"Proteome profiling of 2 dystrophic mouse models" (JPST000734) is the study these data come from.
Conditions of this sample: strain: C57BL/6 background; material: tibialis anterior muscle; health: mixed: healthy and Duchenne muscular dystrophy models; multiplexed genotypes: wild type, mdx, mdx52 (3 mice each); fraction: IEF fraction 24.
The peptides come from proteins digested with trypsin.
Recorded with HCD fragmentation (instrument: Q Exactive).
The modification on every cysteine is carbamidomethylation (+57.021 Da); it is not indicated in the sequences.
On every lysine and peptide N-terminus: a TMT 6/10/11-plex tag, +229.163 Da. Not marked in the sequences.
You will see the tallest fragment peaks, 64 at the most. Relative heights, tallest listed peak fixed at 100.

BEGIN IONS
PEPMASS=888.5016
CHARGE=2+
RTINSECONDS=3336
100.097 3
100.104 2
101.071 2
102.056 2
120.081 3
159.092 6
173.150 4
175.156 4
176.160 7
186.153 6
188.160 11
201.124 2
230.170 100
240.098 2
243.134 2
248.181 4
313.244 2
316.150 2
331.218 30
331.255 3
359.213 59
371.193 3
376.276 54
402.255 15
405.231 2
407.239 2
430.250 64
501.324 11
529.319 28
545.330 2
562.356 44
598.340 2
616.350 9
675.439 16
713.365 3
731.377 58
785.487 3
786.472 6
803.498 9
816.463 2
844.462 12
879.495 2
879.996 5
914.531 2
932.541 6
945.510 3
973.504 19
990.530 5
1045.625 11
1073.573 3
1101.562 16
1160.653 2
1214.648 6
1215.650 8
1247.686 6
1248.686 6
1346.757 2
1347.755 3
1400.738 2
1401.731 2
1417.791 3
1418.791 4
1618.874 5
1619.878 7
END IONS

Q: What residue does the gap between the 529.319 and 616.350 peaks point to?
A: Here the gap is 87.031, a match for serine (S) with its residue mass of 87.032.

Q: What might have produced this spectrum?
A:
  EAVSDLEQLWK: 0.99

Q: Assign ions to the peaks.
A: y1 (376.276), y2 (562.356), y3 (675.439), y4 (803.498), y5 (932.541), y6 (1045.625), y7 (1160.653), y8 (1247.686), y9 (1346.757), y10 (1417.791), b1 (359.213), b2 (430.250), b3 (529.319), b4 (616.350), b5 (731.377), b6 (844.462), b7 (973.504), b8 (1101.562), b9 (1214.648), b10 (1400.738), y2-NH3 (545.330), y4-H2O (785.487), y4-NH3 (786.472), y5-H2O (914.531), b4-H2O (598.340), b5-H2O (713.365), a1 (331.218), a2 (402.255), a3 (501.324), a6 (816.463), a7 (945.510), a8 (1073.573), precursor-H2O++ (879.495), precursor-NH3++ (879.996), internal-LE (243.134), internal-SDL (316.150), internal-LEQ (371.193), imm(Q) (101.071), imm(E) (102.056), imm(W) (159.092), cleaved tag (230.170), b9 13C (1215.650), y8 13C (1248.686), y9 13C (1347.755), b10 13C (1401.731), y10 13C (1418.791)

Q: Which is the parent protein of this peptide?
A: Signal recognition particle subunit SRP72 (Srp72, F8VQC1), residues 465 to 475.

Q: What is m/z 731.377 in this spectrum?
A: The peak at m/z 731.377 is assigned to b5, which represents the first 5 residues (EAVSD), charge 1+.

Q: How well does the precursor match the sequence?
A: m/z (calc) = 888.5008; error = +0.9 ppm.